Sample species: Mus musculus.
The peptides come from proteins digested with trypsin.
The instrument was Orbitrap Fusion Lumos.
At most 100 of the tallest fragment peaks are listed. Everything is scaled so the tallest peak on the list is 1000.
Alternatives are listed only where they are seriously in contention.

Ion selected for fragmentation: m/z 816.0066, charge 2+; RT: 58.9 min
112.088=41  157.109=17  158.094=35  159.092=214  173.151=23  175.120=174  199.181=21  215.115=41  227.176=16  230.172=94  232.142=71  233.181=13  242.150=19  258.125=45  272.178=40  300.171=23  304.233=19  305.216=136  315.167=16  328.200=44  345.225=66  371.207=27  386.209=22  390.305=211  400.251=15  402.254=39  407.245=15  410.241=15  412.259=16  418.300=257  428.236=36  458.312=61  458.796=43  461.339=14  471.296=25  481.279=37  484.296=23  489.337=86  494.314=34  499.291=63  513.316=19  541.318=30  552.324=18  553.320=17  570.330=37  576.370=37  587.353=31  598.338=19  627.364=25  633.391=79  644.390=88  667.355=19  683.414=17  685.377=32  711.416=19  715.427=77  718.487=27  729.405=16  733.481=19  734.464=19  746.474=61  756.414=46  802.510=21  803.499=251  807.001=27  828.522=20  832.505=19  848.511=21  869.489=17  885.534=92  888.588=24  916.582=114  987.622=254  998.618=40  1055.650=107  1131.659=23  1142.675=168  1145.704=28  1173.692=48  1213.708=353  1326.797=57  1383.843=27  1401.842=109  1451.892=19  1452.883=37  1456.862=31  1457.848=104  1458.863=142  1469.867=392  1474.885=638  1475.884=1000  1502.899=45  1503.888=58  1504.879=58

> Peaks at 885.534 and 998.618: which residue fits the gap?
Observed difference: 113.084. Matching residue: leucine or isoleucine (L/I). Residue mass: 113.084.

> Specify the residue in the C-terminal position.
Arginine (R)

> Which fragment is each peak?
1213.708: y12
418.300: b1
987.622: b8
803.499: b6
159.092: Imm-W
390.305: a1
175.120: y1
1142.675: y11
305.216: tag ion
916.582: b7
885.534: y8
644.390: y5
489.337: b2
633.391: b4
715.427: y6
232.142: y2
345.225: y3
458.312: y4
746.474: b5
1173.692: b9
258.125: int AW
328.200: y3-NH3
112.088: Imm-R-NH3
215.115: y2-NH3
998.618: y9
272.178: int WI-CO
576.370: b3
158.094: y1-NH3
1145.704: a9
371.207: int LAW
807.001: p-H2O(2+)
627.364: y5-NH3
888.588: a7
300.171: int WI
484.296: int LAWI
199.181: int II-CO
242.150: int GLA
157.109: y1-H2O
227.176: int II
315.167: int SGLG
461.339: a2

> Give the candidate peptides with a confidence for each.
[TMTpro]-IASGLGLAWIIGR - 99%